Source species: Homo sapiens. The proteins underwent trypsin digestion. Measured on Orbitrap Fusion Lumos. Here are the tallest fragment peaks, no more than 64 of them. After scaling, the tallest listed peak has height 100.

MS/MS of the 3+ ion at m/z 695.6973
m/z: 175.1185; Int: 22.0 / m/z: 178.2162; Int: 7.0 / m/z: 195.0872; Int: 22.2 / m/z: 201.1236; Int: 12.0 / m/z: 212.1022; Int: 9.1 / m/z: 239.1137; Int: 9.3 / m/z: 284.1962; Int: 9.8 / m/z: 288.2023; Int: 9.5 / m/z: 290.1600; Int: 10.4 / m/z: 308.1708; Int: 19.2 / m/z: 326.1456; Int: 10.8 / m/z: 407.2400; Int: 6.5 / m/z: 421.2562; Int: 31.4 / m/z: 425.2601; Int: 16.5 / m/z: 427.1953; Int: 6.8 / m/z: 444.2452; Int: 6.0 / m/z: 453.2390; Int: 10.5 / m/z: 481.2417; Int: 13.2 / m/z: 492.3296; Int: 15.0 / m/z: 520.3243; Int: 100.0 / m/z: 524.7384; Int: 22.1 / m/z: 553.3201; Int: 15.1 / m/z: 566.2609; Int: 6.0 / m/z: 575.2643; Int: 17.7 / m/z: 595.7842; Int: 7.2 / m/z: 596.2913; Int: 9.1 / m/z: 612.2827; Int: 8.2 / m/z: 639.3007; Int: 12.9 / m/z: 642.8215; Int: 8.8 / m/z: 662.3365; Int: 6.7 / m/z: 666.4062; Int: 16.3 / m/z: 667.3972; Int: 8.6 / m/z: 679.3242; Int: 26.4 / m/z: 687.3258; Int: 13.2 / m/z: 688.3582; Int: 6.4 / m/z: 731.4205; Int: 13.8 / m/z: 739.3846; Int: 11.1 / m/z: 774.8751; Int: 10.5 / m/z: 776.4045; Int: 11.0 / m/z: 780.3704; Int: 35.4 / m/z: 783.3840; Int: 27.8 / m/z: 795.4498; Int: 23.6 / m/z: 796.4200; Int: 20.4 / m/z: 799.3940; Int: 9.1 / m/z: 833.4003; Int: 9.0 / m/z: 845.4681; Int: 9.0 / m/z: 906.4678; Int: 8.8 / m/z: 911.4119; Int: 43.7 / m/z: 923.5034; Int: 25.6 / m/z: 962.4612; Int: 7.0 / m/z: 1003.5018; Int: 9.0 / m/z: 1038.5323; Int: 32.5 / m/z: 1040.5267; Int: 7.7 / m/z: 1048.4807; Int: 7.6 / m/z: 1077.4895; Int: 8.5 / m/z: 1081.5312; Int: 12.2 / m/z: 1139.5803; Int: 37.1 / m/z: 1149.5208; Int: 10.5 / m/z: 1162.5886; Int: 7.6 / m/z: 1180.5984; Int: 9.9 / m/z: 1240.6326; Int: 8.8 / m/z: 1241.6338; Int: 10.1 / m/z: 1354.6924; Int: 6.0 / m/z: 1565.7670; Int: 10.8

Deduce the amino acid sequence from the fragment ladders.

Precursor at m/z 695.6973 and 3+, hence neutral mass 2084.070 Da.

With water plus a proton (19.018) as the starting point, the y ladder from the C-terminus reads:
y1 175.1185: +156.1007 = R
y2 288.2023: +113.0838 = L/I
y3 425.2601: +137.0578 = H
y4 553.3201: +128.0600 = Q
y5 666.4062: +113.0861 = L/I
y6 795.4498: +129.0436 = E
y7 923.5034: +128.0536 = Q
y8 1038.5323: +115.0289 = D
y9 1139.5803: +101.0480 = T
y10 1240.6326: +101.0523 = T
y11 1354.6924: +114.0598 = N
Step from the last y ion to MH+: 730.38 = a gap, left open

Starting from a proton (1.007), the b series reads from the N-terminus:
b2 195.0872: +194.0799 = a gap that may be G + H (this step gives no order)
b3 308.1708: +113.0836 = L/I
b4 421.2562: +113.0854 = L/I
b5 520.3243: +99.0681 = V
b7 731.4205: +211.0962 = a gap that may be N + P (this step gives no order)
b8 845.4681: +114.0476 = N
b ion 1162.5886: +317.1205 = a gap that may be M + W (this step gives no order)

Sequence with mass gaps: [194.0799]LLV[211.0962]NTTDQELQHLR. Each L may be isoleucine.

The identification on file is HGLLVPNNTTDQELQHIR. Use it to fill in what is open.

The gap of 194.0799 is HG, calculated 194.080.
The gap of 211.0962 is PN, calculated 211.096.
Its calculated mass is 2084.076 Da, and the precursor gives 2084.070.

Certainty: 0.99
Peak annotations: y1 (175.1185), b2 (195.0872), internal PN (212.1022), internal GLL (284.1962), y2 (288.2023), b3-H2O (290.1600), b3 (308.1708), internal PNN (326.1456), b4 (421.2562), y3 (425.2601), internal PNNT (427.1953), a5 (492.3296), b5 (520.3243), y4 (553.3201), y5 (666.4062), b7 (731.4205), y13-NH3²⁺ (774.8751), y13²⁺ (783.3840), y6 (795.4498), b8 (845.4681), y7-NH3 (906.4678), y7 (923.5034), y8 (1038.5323), y9 (1139.5803), b11 (1162.5886), y10 (1240.6326), y10 13C (1241.6338), y11 (1354.6924), y13 (1565.7670)
Likely interfering peptide: LETHMTPEMFR (2+), giving b4 (481.2417), b5 (612.2827), y5 (679.3242), y6 (780.3704), y7 (911.4119), y9 (1149.5208)